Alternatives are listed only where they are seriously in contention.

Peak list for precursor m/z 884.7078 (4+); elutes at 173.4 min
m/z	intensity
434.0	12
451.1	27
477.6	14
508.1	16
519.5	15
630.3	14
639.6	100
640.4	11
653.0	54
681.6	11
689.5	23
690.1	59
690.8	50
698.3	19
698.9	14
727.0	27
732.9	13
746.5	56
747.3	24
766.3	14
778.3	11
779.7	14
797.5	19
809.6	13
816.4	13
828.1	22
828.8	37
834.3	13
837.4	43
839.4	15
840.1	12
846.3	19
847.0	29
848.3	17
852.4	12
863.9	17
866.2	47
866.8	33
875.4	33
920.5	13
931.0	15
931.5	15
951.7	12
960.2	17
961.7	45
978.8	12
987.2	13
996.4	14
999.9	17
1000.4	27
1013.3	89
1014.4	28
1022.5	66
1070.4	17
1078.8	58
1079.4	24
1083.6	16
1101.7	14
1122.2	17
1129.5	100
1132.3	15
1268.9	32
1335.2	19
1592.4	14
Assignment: [TMTpro]-NM[Oxidation]VN[Deamidated]GYPGQIVYGETVLTPSDINVSDK[TMTpro], probability 70% / [TMTpro]-N[Deamidated]M[Oxidation]VNGYPGQIVYGETVLTPSDINVSDK[TMTpro], probability 20%
Too few site-determining ions to place the modification firmly.
From protein: Gp16.2 (16.2, B6V2Q7) | Position in protein: 817-843 | Taxon: Bacillus phage
Annotated peaks for the first candidate: 451.1 y1, 653.0 y3, 837.4 b5, 847.0 y13^2+, 848.3 y5-18, 866.2 y5, 931.0 y15-18^2+, 1000.4 b6, 1013.3 b16-18^2+, 1022.5 b16^2+, 1078.8 b17^2+, 1129.5 b18^2+, 1268.9 y21^2+

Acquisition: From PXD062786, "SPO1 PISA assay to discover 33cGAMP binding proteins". The biological material was derived from Bacillus phage SPO1. Protease used: trypsin. The instrument was Orbitrap Eclipse, and the fragmentation method was CID. Low-resolution MS/MS; allow 0.5 m/z on fragment masses.